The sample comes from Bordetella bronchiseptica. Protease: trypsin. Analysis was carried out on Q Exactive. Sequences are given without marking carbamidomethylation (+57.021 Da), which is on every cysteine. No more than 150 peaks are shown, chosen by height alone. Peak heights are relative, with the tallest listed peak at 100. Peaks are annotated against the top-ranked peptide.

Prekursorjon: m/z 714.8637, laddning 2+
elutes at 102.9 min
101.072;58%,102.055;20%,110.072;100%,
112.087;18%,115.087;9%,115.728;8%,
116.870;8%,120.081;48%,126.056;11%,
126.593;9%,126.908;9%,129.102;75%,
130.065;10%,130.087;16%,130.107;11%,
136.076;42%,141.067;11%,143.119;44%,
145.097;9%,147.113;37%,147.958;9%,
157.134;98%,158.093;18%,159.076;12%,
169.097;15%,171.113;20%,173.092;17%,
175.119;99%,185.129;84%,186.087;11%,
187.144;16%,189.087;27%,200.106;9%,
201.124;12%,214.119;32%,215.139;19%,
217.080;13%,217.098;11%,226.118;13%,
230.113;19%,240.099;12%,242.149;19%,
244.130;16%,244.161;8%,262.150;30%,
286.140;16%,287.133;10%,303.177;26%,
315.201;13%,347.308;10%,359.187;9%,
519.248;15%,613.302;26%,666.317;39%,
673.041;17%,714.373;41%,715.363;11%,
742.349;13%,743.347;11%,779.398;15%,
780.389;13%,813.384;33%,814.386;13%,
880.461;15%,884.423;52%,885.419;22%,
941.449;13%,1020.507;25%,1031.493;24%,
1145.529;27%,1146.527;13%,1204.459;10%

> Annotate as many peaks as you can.
y1 +R at 175.119, y5 at 613.302, y6 +E at 742.349, y7 +A at 813.384, y8 +A at 884.423, y9 +F at 1031.493, y10 +N at 1145.529, b2 +AI at 185.129, y1-NH3 at 158.093, a2 at 157.134, immonium E at 102.055, immonium H at 110.072, immonium R-NH3 at 112.087, immonium F at 120.081, y6 iso1 at 743.347, y7 iso1 at 814.386, y8 iso1 at 885.419, y10 iso1 at 1146.527

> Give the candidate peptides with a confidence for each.
1. AIVNFAAESHVDR (confidence 0.99)